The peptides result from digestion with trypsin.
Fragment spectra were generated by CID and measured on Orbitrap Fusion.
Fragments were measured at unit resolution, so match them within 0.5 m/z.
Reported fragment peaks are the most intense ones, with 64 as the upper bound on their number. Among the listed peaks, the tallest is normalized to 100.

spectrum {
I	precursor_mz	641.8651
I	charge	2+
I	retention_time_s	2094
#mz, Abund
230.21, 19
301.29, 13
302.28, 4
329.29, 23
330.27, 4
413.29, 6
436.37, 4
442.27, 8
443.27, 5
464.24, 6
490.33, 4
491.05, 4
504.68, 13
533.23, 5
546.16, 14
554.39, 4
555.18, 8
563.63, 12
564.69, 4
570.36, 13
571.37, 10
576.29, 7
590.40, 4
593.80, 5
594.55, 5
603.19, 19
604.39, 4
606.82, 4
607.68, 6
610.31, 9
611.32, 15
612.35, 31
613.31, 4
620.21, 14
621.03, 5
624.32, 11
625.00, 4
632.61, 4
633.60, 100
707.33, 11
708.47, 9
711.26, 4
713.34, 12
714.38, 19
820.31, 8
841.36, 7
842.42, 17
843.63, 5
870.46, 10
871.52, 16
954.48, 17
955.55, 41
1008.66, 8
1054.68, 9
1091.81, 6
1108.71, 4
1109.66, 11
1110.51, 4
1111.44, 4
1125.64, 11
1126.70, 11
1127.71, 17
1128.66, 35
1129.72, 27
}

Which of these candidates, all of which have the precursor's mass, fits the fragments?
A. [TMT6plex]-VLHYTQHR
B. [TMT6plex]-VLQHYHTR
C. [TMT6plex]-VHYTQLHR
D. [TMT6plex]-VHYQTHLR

B, peptide [TMT6plex]-VLQHYHTR. Count the b and y ions that match: 7 for A, 13 for B, 4 for C and 4 for D.

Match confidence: confident
Interpreted peaks:
413.29	y3
576.29	y4
713.34	y5
841.36	y6
954.48	y7
329.29	b1
442.27	b2
570.36	b3
707.33	b4
870.46	b5
1108.71	b7
301.29	a1